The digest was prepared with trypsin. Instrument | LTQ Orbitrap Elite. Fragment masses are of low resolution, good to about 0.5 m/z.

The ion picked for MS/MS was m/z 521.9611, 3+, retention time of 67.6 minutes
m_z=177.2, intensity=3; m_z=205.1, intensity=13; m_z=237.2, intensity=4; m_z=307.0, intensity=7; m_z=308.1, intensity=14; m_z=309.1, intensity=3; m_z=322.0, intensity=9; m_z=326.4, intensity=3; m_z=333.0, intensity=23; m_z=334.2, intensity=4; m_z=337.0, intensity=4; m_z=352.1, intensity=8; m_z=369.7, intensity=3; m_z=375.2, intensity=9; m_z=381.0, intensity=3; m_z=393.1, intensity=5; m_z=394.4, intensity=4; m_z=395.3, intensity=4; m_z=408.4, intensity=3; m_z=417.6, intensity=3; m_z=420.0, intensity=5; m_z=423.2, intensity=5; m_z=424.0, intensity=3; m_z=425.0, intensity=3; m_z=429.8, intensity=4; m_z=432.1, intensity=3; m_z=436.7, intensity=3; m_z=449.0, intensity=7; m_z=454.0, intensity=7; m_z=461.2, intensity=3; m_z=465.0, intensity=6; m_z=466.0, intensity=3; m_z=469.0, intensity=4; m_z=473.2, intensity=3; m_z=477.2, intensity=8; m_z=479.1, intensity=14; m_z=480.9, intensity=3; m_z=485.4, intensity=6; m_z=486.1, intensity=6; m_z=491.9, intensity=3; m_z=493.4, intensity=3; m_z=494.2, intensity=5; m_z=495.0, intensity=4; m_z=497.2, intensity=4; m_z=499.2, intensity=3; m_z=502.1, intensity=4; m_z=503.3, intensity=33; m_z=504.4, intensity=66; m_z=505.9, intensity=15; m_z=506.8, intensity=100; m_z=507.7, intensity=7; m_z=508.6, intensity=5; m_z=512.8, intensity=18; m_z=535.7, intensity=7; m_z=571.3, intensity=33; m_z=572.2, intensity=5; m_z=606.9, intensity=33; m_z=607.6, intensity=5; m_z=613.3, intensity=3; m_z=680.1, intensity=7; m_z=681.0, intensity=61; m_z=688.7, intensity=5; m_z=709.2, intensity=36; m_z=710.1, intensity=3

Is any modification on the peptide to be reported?
No modification to report.

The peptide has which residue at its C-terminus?
R, arginine.

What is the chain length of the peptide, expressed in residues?
15 residues.

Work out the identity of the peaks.
205.1,b2
352.1,b3
423.2,b4
479.1,y9 2+
494.2,b5
571.3,y11 2+
606.9,y12 2+
709.2,y14 2+

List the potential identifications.
* FGFAALVVVGDQKGR	99%